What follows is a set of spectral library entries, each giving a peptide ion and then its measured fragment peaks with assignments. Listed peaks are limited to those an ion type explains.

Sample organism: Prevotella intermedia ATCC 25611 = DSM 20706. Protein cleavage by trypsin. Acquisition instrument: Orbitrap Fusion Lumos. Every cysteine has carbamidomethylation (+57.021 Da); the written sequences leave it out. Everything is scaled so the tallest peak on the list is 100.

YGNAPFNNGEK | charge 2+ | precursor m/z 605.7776
87.055   6 <imm. N>
129.102   39 <y1-H2O>
130.086   8 <y1-NH3>
136.075   78 <imm. Y>
221.091   20 <b2>
333.178   12 <y3>
335.135   63 <b3>
403.194   13 <y7++>
406.171   16 <b4>
708.331   16 <y6>
805.385   100 <y7>
876.422   13 <y8>
Probability: 0.99

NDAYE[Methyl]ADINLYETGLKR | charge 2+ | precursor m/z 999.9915
136.075   19 <imm. Y>
143.118   5 <internal-GL-CO>
171.113   6 <internal-GL>
175.119   33 <y1>
187.072   13 <internal-DA>
228.134   5 <internal-IN>
230.077   75 <b2>
231.098   7 <internal-ET>
273.120   10 <a3>
284.088   14 <b3-NH3>
300.156   8 <internal-ADI>
301.115   100 <b3>
378.166   11 <internal-AYE[Methyl]>
464.179   19 <b4>
574.367   22 <y5>
607.237   7 <b5>
703.411   14 <y6>
866.473   33 <y7>
979.561   13 <y8>
1076.571   13 <y9-NH3>
1093.601   50 <y9>
1206.685   41 <y10>
1321.713   54 <y11>
1392.750   63 <y12>
1535.806   45 <y13>
1698.882   16 <y14>
Probability: 0.90

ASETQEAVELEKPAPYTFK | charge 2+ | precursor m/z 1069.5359
129.102   50 <y1-H2O>
147.112   29 <y1>
270.109   16 <b3-H2O>
294.181   21 <y2>
395.229   19 <y3>
655.347   44 <y5>
823.437   100 <y7>
951.526   47 <y8>
1080.582   21 <y9>
1322.693   43 <y11>
1421.759   30 <y12>
1492.813   21 <y13>
1493.812   24 <y13 iso1>
Probability: 0.99

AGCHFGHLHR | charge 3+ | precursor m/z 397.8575
86.096   11 <imm. L/I>
101.071   15 <a2>
110.071   100 <imm. H>
112.087   5 <imm. R-NH3>
120.080   16 <imm. F>
129.066   12 <b2>
133.043   24 <imm. C(cam)>
156.592   3 <y2++>
158.092   7 <y1-NH3>
167.092   4 <internal-GH-CO>
175.119   70 <y1>
190.064   4 <internal-GC-CO>
195.087   5 <internal-GH>
213.134   5 <y3++>
218.059   3 <internal-GC>
223.155   5 <internal-HL-CO>
251.150   10 <internal-HL>
257.139   19 <internal-HF-CO>
270.102   6 <internal-CH-CO>
281.664   14 <y4++>
285.134   17 <internal-HF>
294.168   4 <y2-H2O>
295.151   9 <y2-NH3>
298.097   18 <internal-CH>
301.828   8 <y7+++>
310.174   13 <y5++>
312.178   48 <y2>
342.156   11 <internal-HFG>
355.118   15 <internal-GCH>
355.172   5 <y8+++>
374.179   6 <y9+++>
383.709   15 <y6++>
384.155   3 <b7++>
408.235   5 <y3-NH3>
425.262   47 <y3>
426.156   3 <b4>
445.165   4 <internal-CHF>
445.230   3 <internal-GHLH>
452.238   29 <y7++>
479.214   3 <internal-HFGH>
502.187   5 <internal-GCHF>
532.253   4 <y8++>
560.764   10 <y9++>
562.320   15 <y4>
602.317   4 <y5-NH3>
619.341   58 <y5>
630.244   4 <b6>
739.307   4 <a7>
749.383   5 <y6-NH3>
766.409   58 <y6>
767.300   3 <b7>
903.467   10 <y7>
Probability: 0.99